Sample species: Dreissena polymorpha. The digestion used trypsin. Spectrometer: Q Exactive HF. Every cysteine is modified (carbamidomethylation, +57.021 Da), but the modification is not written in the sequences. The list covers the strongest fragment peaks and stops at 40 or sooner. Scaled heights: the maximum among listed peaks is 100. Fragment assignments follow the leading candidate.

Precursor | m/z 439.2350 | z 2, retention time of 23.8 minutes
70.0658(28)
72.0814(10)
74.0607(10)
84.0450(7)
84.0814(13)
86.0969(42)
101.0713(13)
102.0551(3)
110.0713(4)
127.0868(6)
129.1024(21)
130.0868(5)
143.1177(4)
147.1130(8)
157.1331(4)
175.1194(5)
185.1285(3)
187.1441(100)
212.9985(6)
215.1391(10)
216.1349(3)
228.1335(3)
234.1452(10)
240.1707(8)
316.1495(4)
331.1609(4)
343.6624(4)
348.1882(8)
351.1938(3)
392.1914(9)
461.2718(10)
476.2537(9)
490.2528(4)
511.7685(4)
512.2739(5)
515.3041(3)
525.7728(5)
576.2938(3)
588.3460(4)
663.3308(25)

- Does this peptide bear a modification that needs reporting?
  None.

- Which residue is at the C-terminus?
  Lysine, written K.

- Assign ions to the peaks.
  y1 at 147.1130; y2 at 234.1452; y3 at 348.1882; y4 at 461.2718; y5 at 576.2938; y6 at 663.3308; b2 at 215.1391; y1-18 at 129.1024; y1-17 at 130.0868; y2-18 at 216.1349; y3-17 at 331.1609; b5-18 at 512.2739; a1 at 74.0607; a2 at 187.1441; LN internal at 228.1335; LSD internal at 316.1495; imm. K-17 at 84.0814; imm. L/I at 86.0969

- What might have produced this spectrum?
  TLSDLNSK
Confidence: almost certain

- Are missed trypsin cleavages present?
  Zero.

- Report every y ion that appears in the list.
  y1, y2, y3, y4, y5 and y6.